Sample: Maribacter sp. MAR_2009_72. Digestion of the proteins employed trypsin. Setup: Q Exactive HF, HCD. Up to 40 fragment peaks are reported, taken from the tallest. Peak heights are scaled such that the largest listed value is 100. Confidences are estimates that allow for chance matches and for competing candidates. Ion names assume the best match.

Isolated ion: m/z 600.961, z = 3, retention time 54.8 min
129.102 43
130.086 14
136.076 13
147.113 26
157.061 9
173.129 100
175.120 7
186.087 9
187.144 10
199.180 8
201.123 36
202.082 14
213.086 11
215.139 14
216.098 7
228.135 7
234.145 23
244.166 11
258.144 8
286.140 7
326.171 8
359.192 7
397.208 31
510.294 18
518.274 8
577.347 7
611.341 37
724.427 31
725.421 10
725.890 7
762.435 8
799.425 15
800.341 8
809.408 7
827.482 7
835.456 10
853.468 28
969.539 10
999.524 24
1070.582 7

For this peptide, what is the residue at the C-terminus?
Residue: lysine (K).

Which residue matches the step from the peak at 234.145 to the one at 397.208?
Observed 163.063, residue mass 163.063, matched to tyrosine (Y).

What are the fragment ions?
y1-H2O at 129.102, y1-NH3 at 130.086, immonium Y at 136.076, y1 at 147.113, a2 at 173.129, int(AN) at 186.087, int(LT-CO) at 187.144, b2 at 201.123, int(LT) at 215.139, int(NT) at 216.098, y2 at 234.145, a3 at 244.166, y3 at 397.208, y4 at 510.294, y5 at 611.341, y6 at 724.427, b9-NH3 at 800.341, y7-H2O at 835.456, y7 at 853.468

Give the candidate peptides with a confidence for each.
SLANTTGDGMELTLYSK (near certain, 99%)

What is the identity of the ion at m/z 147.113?
Ion y1 is the peak at m/z 147.113: the last residue (K), charge 1+.

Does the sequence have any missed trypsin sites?
It has none.

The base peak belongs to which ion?
At m/z 173.129: a2, corresponding to the first 2 residues (SL), charge 1+, minus CO.